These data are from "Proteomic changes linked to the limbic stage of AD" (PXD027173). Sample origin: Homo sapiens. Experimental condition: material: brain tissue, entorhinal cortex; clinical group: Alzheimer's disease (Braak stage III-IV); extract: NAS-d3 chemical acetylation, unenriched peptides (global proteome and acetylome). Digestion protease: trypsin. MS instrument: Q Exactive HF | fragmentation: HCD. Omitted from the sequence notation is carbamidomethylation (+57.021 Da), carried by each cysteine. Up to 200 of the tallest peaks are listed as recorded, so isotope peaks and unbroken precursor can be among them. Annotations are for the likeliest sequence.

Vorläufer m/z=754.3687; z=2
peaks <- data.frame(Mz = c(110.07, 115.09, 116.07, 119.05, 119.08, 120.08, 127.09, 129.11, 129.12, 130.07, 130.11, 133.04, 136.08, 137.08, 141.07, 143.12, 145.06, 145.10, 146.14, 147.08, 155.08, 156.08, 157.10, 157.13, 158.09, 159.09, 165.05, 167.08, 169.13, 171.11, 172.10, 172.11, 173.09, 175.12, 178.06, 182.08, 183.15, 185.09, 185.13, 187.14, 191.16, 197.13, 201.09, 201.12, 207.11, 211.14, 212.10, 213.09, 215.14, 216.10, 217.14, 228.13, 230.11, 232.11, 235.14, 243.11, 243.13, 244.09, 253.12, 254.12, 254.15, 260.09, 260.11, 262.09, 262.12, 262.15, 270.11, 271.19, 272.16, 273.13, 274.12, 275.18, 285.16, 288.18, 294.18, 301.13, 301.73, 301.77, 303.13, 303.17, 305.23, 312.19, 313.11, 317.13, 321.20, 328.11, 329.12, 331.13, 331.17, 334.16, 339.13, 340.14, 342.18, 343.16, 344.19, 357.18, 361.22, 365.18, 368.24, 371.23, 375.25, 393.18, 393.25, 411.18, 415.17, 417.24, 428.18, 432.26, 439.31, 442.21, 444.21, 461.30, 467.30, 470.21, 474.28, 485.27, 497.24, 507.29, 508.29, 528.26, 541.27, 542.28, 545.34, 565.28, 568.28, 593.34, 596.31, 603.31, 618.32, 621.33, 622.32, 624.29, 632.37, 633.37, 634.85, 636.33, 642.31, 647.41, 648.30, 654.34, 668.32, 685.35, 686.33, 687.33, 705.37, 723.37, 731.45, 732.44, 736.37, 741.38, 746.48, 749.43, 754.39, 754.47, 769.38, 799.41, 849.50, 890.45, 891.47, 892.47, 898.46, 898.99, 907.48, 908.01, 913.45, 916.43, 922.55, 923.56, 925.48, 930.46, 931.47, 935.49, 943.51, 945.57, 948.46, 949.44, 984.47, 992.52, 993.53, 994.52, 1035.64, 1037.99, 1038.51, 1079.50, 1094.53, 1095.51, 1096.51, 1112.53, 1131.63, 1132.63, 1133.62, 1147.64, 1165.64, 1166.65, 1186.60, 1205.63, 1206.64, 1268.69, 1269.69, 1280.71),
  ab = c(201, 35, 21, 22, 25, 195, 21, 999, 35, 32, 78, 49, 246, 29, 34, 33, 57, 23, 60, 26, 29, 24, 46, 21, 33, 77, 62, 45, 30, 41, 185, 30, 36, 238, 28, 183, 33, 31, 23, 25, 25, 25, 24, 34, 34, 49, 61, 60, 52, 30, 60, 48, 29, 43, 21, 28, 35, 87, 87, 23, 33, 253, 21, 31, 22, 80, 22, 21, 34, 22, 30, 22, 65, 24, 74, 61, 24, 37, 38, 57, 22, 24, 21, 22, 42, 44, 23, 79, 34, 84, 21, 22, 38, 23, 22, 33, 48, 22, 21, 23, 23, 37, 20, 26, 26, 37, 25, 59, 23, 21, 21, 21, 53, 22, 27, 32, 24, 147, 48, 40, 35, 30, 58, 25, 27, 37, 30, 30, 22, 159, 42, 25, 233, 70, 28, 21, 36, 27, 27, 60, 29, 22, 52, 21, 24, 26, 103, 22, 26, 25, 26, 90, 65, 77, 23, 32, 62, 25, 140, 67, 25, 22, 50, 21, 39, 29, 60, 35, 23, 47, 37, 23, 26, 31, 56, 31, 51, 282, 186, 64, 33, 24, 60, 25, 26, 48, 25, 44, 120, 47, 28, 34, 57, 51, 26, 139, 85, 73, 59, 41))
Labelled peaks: 136.08 = Y immonium | 137.08 = Y immonium isotope | 145.06 = b2 | 182.08 = y1 | 253.12 = y2 | 254.12 = y2 isotope | 260.09 = b3 | 303.13 = a4 | 313.11 = b4-18 | 331.13 = b4 | 393.18 = y4-18 | 411.18 = y4 | 428.18 = b5 | 541.27 = b6 | 624.29 = b7-18 | 642.31 = b7 | 723.37 = b8-18 | 741.38 = b8 | 984.47 = b10
Ranked matches:
1) SGDAPLTVNELGTAY (0.90)
Mods: none; Elemental formula: C65H102N16O25; Calculated mass: 1506.7202 Da; Error: +1.8 ppm; Cleavages seen: 11 of 14; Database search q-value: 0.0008; Protein match: Sideroflexin-1 (SFXN1, Q9H9B4); Position in protein: 137-151; Protein's organism: Homo sapiens; Peptide ends: one end was not made by the enzyme